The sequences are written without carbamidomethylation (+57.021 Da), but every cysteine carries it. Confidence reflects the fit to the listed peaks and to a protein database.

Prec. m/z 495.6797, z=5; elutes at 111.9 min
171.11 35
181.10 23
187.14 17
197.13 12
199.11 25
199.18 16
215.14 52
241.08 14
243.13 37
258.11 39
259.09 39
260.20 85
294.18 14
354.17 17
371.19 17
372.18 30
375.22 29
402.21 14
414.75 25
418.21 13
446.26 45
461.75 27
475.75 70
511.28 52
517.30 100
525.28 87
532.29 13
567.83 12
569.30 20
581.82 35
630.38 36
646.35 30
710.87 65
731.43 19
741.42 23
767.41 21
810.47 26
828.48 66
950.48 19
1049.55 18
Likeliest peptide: LTHKHDAFVLEEILPTLAADLK, 99%
Monoisotopic mass: 2473.3581 Da
Bonds covered: 15 of 21
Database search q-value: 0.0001
Order not shown by the fragments: L1-T2, H3-A7, L21-K22
Identified fragments:
int. PT-CO 171.11
int. PT-H2O 181.10
a(2) 187.14
b(2)-H2O 197.13
int. PT 199.11
b(2) 215.14
int. EE-H2O 241.08
int. LE 243.13
int. AAD 258.11
int. EE 259.09
y(2) 260.20
int. LEE-H2O 354.17
int. LAAD 371.19
int. LEE 372.18
y(3) 375.22
b(7)²⁺ 402.21
y(8)²⁺ 414.75
y(4) 446.26
b(8)²⁺ 475.75
y(5) 517.30
b(9)²⁺ 525.28
int. PTLAAD 569.30
b(10)²⁺ 581.82
y(6) 630.38
b(11)²⁺ 646.35
b(12)²⁺ 710.87
y(7) 731.43
b(13)²⁺ 767.41
y(8)-H2O 810.47
y(8) 828.48
b(8) 950.48
b(9) 1049.55

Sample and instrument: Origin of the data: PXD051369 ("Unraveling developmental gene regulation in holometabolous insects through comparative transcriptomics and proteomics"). The sample analysed here came from Bombyx mori. Conditions of this sample: material: whole animal; time: egg, freshly laid (white); stage: egg. Peptides were produced with trypsin as the protease. The instrument in this experiment was Orbitrap Exploris 480; ions were fragmented by HCD.